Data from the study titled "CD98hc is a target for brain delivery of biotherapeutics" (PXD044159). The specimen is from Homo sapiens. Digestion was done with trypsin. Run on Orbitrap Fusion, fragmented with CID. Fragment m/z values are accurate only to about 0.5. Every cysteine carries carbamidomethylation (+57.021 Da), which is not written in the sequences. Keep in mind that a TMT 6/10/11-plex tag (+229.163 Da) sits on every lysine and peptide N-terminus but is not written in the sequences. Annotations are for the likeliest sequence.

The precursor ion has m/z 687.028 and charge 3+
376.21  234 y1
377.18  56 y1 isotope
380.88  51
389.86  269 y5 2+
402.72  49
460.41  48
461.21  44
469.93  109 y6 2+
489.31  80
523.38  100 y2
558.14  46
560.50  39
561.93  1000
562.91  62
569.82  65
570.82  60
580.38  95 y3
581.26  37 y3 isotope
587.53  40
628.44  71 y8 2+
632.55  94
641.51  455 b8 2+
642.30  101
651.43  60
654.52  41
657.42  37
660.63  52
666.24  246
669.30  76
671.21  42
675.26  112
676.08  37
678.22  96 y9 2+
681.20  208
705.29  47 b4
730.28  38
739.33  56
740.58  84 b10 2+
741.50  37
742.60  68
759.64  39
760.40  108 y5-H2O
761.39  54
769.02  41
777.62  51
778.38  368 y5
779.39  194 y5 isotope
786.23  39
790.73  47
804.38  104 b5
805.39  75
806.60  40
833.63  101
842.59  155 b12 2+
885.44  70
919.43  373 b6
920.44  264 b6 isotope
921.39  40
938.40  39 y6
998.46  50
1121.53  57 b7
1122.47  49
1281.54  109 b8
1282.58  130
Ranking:
  SIQFVDW[Oxidation]CPTGFK (confidence 90%)
Modified residues: oxidation on W7; Explained intensity: 48%; Bond coverage: 8 of 12; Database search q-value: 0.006; Order not fixed by the main ion series: S1-F4, P9-T10